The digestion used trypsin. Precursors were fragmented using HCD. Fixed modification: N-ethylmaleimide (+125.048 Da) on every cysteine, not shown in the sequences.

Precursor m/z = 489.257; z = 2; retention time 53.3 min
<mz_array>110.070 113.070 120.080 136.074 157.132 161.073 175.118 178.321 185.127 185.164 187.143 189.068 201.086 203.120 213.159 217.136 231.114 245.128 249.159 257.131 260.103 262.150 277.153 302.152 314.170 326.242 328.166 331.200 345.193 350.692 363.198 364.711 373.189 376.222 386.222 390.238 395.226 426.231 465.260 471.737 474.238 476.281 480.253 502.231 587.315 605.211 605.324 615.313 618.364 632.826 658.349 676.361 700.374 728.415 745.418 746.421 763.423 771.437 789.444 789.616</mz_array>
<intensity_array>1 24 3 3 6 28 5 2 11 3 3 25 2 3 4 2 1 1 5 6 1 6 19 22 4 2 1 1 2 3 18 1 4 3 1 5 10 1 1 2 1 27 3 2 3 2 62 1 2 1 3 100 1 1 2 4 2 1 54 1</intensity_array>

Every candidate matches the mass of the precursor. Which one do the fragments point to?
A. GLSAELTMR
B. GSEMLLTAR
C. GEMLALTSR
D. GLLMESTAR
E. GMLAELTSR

GMLAELTSR, labeled E.

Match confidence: very high
Assignments: 157.132 = int. LA-CO; 161.073 = a2; 175.118 = y1; 185.127 = int. LA; 189.068 = b2; 201.086 = int. AE; 262.150 = y2; 302.152 = b3; 314.170 = int. LAE; 345.193 = a4; 363.198 = y3; 373.189 = b4; 386.222 = y7-H2O++; 395.226 = y7++; 474.238 = a5; 476.281 = y4; 480.253 = prec-H2O++; 502.231 = b5; 587.315 = y5-H2O; 605.324 = y5; 615.313 = b6; 658.349 = y6-H2O; 676.361 = y6; 771.437 = y7-H2O; 789.444 = y7